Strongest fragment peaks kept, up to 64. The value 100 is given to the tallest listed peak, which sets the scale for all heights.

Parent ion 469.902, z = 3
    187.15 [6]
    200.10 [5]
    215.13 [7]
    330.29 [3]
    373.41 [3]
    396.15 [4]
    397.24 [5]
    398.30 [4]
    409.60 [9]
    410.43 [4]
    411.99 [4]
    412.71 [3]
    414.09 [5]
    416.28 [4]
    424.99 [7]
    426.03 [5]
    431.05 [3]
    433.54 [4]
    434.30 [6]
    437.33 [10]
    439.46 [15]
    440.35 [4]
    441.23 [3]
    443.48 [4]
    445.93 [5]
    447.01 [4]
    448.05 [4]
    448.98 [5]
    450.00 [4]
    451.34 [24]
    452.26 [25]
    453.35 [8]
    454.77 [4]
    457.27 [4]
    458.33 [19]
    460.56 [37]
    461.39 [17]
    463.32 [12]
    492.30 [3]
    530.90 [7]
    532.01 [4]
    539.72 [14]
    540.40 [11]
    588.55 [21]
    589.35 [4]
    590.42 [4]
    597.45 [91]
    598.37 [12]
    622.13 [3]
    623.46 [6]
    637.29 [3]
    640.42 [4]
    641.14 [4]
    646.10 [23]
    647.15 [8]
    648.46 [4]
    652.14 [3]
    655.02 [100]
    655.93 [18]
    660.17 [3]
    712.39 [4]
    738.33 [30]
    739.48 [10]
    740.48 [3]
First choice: VDDYKNEFLHK [high]
Share of listed intensity explained: 35% | Backbone bonds with an ion: 5 of 10 | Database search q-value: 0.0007 | Precursor neutral mass: 1406.684 Da | Order not shown by the fragments: K5-F8, L9-K11
Annotated peaks: 187.15 (a2); 215.13 (b2); 397.24 (y3); 458.33 (y7^2); 539.72 (y8^2); 597.45 (y9^2); 655.02 (y10^2)

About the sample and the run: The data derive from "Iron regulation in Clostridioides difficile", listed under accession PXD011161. Sampled organism(s): Clostridioides difficile 050-P50-2011. The sample: material: cells (cytoplasmic proteome); genotype: wild type; treatment: high iron; dose: 15 µM iron; time: exponential growth phase; medium: Clostridium difficile minimal medium (CDMM). The digest was prepared with trypsin. MS instrument: LTQ Orbitrap Elite | fragmentation: CID. Expect fragment mass errors of up to 0.5 m/z.